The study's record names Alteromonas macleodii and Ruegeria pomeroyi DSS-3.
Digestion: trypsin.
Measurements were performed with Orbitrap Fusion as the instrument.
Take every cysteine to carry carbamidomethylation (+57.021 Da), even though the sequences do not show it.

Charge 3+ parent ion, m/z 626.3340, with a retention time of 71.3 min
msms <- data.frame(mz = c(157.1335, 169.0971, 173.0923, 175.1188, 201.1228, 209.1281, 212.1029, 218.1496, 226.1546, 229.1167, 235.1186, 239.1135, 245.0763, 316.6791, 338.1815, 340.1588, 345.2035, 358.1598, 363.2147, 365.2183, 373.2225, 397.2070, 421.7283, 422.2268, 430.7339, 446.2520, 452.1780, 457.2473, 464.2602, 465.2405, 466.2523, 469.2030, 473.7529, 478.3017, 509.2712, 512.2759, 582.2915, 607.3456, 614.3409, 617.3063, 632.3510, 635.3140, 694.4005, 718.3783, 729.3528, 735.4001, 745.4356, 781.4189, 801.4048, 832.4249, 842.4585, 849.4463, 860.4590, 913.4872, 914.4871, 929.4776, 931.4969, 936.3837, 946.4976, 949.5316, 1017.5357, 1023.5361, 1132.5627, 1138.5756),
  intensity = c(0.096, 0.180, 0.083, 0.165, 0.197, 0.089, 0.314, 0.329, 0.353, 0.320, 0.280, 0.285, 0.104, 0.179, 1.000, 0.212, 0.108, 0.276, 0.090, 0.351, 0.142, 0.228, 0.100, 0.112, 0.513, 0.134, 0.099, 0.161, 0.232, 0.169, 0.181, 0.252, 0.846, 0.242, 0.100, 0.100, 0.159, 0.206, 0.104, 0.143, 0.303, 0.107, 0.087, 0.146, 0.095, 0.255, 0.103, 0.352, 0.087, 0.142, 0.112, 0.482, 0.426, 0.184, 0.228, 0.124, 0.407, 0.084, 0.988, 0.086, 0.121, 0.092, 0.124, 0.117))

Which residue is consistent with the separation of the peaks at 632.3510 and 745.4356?
The observed gap, 113.0846, agrees with the residue mass of leucine or isoleucine (L/I), 113.0841.

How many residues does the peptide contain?
It contains 17 residues.

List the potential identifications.
KPHTPALDAPNQELFAK, 99%

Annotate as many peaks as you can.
{"169.0971": "internal-PA", "201.1228": "y2-NH3", "209.1281": "b2-NH3", "212.1029": "internal-PN", "218.1496": "y2", "226.1546": "b2", "235.1186": "internal-PH", "239.1135": "internal-HT", "316.6791": "b6^2", "340.1588": "internal-PNQ", "345.2035": "b3-H2O", "363.2147": "b3", "365.2183": "y3", "373.2225": "b7^2", "397.2070": "internal-PALD", "421.7283": "b8-H2O^2", "430.7339": "b8^2", "446.2520": "b4-H2O", "457.2473": "b9-H2O^2", "464.2602": "b4", "465.2405": "y8-NH3^2", "466.2523": "b9^2", "469.2030": "internal-PNQE", "473.7529": "y8^2", "478.3017": "y4", "509.2712": "y9^2", "582.2915": "internal-PNQEL", "607.3456": "y5", "614.3409": "b6-H2O", "632.3510": "b6", "718.3783": "y6-NH3", "729.3528": "internal-PNQELF", "735.4001": "y6", "745.4356": "b7", "832.4249": "y7-NH3", "842.4585": "b8-H2O", "849.4463": "y7", "860.4590": "b8", "913.4872": "b9-H2O", "929.4776": "y8-NH3", "931.4969": "b9", "946.4976": "y8", "1017.5357": "y9", "1132.5627": "y10"}
Further peaks fit a co-eluting peptide: IDELSLKDYR (2+), giving y1 175.1188, b2 229.1167, y2 338.1815, b3 358.1598, y6 781.4189, b8 914.4871, y9 1138.5756